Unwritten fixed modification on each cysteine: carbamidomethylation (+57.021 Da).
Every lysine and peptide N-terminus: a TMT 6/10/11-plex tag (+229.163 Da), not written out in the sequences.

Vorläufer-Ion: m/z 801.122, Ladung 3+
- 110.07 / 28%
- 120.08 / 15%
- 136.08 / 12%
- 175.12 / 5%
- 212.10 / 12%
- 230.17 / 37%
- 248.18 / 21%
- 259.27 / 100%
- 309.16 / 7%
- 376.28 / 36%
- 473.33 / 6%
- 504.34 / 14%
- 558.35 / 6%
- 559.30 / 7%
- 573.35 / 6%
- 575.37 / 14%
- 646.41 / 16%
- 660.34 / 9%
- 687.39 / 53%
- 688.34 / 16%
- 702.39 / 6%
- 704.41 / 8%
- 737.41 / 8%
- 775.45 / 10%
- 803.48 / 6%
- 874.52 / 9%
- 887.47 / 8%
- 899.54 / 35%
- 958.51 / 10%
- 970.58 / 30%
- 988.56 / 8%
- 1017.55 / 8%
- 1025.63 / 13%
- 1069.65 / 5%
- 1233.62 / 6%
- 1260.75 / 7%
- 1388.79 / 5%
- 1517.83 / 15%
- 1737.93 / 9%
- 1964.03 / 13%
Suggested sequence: LSGAEIVAVTDVNQEAAQK, very likely
Chemical formula: C98[13C]8H179N25[15N]2O35; Monoisotopic mass: 2400.3266 Da; Intensity explained: 43%; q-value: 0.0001; Species: Bacillus subtilis; Measured neutral mass: 2400.344 Da; Order not shown by the fragments: L1-A4, I6-V7, T10-V12, N13-Q14
Explained peaks:
- 110.07 / 28% ?
- 120.08 / 15% ?
- 136.08 / 12% ?
- 175.12 / 5% ?
- 212.10 / 12% ?
- 230.17 / 37% tag ion
- 248.18 / 21% ?
- 259.27 / 100% ?
- 309.16 / 7% ?
- 376.28 / 36% y1
- 473.33 / 6% ?
- 504.34 / 14% y2
- 558.35 / 6% b4
- 559.30 / 7% ?
- 573.35 / 6% ?
- 575.37 / 14% y3
- 646.41 / 16% y4
- 660.34 / 9% ?
- 687.39 / 53% b5
- 688.34 / 16% ?
- 702.39 / 6% ?
- 704.41 / 8% ?
- 737.41 / 8% ?
- 775.45 / 10% y5
- 803.48 / 6% ?
- 874.52 / 9% ?
- 887.47 / 8% ?
- 899.54 / 35% b7
- 958.51 / 10% ?
- 970.58 / 30% b8
- 988.56 / 8% ?
- 1017.55 / 8% y7
- 1025.63 / 13% ?
- 1069.65 / 5% b9
- 1233.62 / 6% ?
- 1260.75 / 7% ?
- 1388.79 / 5% ?
- 1517.83 / 15% ?
- 1737.93 / 9% b15-18
- 1964.03 / 13% ?

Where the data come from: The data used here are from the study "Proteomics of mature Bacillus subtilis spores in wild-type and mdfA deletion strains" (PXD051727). The specimen is from Bacillus subtilis PY79. Peptides were generated by digestion with trypsin. Instrument for these spectra: Orbitrap Fusion.